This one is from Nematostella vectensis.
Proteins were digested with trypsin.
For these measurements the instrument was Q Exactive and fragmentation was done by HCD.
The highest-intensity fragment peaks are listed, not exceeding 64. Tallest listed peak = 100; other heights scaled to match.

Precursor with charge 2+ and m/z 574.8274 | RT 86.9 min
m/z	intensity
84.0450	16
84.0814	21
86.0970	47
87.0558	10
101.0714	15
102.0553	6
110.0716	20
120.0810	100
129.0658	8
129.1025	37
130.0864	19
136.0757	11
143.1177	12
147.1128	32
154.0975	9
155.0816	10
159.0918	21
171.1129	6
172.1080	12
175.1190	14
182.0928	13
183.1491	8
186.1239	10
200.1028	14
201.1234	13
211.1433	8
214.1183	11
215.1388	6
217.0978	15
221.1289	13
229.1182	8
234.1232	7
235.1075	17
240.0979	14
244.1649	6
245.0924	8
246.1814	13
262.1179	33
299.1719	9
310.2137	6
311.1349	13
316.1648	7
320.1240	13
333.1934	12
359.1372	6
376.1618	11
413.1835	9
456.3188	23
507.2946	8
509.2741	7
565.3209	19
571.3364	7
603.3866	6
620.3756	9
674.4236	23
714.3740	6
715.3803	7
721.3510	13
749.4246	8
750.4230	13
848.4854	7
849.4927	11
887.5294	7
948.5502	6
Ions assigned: 147.1128 (y1 +K), 246.1814 (y2 +V), 456.3188 (y4 +PI), 603.3866 (y5 +F), 674.4236 (y6 +A), 887.5294 (y8 +NV), 262.1179 (b2 +FN), 376.1618 (b3 +N), 129.1025 (y1-H2O), 130.0864 (y1-NH3), 245.0924 (b2-NH3), 359.1372 (b3-NH3), 234.1232 (a2), 310.2137 (int PIV), 316.1648 (int AFP), 84.0814 (imm K-NH3), 86.0970 (imm L/I), 87.0558 (imm N), 120.0810 (imm F)
Ranking:
#1 FNNVAFPIVK, secure, 99%
Mods: none
Molecular formula: C56H85N13O13
Calculated mass: 1147.6390 Da
Precursor mass error: +1.1 ppm
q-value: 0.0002
Protein match: PGAP2-interacting protein (NEMVEDRAFT_v1g179127, A7RKW4)
Protein's organism: Nematostella vectensis
Neutral mass: 1147.640 Da